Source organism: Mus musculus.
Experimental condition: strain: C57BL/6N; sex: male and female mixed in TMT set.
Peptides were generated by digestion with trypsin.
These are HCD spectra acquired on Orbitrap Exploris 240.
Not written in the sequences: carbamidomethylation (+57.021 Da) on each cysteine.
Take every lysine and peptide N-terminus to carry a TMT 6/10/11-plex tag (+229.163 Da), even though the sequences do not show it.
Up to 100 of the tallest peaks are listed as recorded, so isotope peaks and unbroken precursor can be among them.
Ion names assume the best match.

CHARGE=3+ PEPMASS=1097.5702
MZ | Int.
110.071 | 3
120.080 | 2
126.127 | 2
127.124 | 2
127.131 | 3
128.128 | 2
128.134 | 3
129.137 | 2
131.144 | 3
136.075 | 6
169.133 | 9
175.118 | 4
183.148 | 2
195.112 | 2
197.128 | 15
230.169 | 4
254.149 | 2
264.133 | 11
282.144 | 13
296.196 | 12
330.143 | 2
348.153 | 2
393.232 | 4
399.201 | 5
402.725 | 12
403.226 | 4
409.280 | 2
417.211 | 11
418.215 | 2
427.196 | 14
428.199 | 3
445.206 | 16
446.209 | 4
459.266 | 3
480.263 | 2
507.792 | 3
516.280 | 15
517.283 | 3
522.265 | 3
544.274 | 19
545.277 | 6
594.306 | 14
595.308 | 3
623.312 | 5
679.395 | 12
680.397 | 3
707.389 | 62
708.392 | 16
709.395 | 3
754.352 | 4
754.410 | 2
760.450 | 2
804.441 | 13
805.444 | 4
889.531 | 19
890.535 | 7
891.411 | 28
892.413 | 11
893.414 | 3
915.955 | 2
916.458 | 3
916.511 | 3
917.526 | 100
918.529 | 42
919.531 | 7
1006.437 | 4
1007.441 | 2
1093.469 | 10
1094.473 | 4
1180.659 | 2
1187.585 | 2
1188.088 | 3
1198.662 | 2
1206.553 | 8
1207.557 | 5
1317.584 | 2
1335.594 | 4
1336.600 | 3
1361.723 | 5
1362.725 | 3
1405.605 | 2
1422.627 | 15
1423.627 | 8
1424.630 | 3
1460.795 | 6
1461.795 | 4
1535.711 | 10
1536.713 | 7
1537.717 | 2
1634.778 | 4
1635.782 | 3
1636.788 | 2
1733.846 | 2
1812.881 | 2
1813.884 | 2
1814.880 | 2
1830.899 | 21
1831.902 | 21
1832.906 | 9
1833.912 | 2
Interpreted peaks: b7 at 917.53, b5 at 707.39, b7 isotope at 918.53, y7 at 891.41, y16 at 1830.90, y16 isotope at 1831.90, int. PPSYV at 544.27, a7 at 889.53, b5 isotope at 708.39, int. PPSY at 445.21, y12 at 1422.63, int. VP at 197.13, b4 at 594.31, b6 at 804.44, int. PPS at 282.14, a5 at 679.40, int. VPV at 296.20, int. PPS-H2O at 264.13, y7 isotope at 892.41, y9 at 1093.47, y13 at 1535.71, int. VP-CO at 169.13, y16 2nd isotope at 1832.91, y12 isotope at 1423.63, y10 at 1206.55, y13 isotope at 1536.71, a7 isotope at 890.54, b7 2nd isotope at 919.53, imm Y at 136.08, int. PPSYV isotope at 545.28, b12 at 1460.80, b11 at 1361.72, y10 isotope at 1207.56, y5 at 623.31, b6 isotope at 805.44, y11 at 1335.59, y14 at 1634.78, y9 isotope at 1094.47, y1 at 175.12, b1 at 393.23, y6 at 754.35, whole tag at 230.17, int. PPSY isotope at 446.21, b12 isotope at 1461.80, y8 at 1006.44, b11 isotope at 1362.73, a5 isotope at 680.40, y14 isotope at 1635.78, y12 2nd isotope at 1424.63, b4 isotope at 595.31, y16^2 isotope at 916.46, reporter ion at 128.13, reporter ion at 127.13, y21^2 isotope at 1188.09, y7 2nd isotope at 893.41, y4 at 522.27, b5 2nd isotope at 709.40, y11 isotope at 1336.60, imm H at 110.07, reporter ion at 131.14, int. PP at 195.11, b10 at 1198.66, y16-NH3 at 1813.88, y13 2nd isotope at 1537.72, b2 at 480.26, reporter ion at 129.14, reporter ion at 127.12, reporter ion at 126.13, reporter ion at 128.13, int. PSY at 348.15, y16-NH3 isotope at 1814.88, y21^2 at 1187.59, y14 2nd isotope at 1636.79, imm F at 120.08, y12-NH3 at 1405.61, y16 3rd isotope at 1833.91, int. PVVL at 409.28, b10-H2O at 1180.66, int. PSY-H2O at 330.14, y15 at 1733.85, y11-H2O at 1317.58, y16^2 at 915.96, y16-H2O at 1812.88, y8 isotope at 1007.44
Top candidate: YSGGLPLPPSYVPVVLSELSDHMTFAER 99%
Mass error: -0.2 ppm
Bond coverage: 22 of 27
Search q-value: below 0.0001
Species: Mus musculus
Order taken from the database: P8-S10, F25-E27